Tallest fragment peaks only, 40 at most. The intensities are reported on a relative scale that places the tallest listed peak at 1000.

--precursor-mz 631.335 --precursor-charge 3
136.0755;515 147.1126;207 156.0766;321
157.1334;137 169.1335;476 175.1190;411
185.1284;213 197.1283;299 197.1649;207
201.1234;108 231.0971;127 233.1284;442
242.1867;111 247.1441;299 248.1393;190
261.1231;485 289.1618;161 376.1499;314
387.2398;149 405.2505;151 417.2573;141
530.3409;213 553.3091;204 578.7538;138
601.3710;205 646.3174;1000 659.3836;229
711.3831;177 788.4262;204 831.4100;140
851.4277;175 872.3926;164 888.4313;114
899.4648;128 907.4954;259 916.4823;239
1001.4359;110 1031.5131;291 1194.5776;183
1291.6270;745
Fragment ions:
646.3174: y(10)^2
1291.6270: y(10)
136.0755: Y immonium
261.1231: int. YP
169.1335: int. PV-CO
233.1284: int. YP-CO
175.1190: y(1)
376.1499: int. PYD
197.1283: int. PV
1031.5131: y(8)
916.4823: y(7)
659.3836: y(5)
530.3409: y(4)
601.3710: b(5)
788.4262: y(6)
1194.5776: y(9)
289.1618: y(2)
405.2505: b(3)
387.2398: b(3)-H2O
417.2573: y(3)
899.4648: y(7)-NH3
242.1867: b(2)
Proposed peptide: KIYPVPYDQEELKNR (prob. 0.99)
Modified residues: none
Calculated monoisotopic mass: 1890.9840 Da
Intensity explained: 68%
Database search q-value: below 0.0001
Protein: UDP-glucuronosyltransferase 1A6 (UGT1A6, P19224)

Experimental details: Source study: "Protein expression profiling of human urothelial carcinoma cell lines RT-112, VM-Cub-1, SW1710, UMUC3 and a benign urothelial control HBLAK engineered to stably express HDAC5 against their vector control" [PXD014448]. Organism(s): Homo sapiens. Conditions of this sample: strain: SW1710; material: cultured cells; genotype: empty vector control; health: urothelial carcinoma; medium: DMEM GlutaMAX with 10% fetal calf serum. The sample was digested using trypsin. Instrument = Q Exactive; fragmentation = HCD.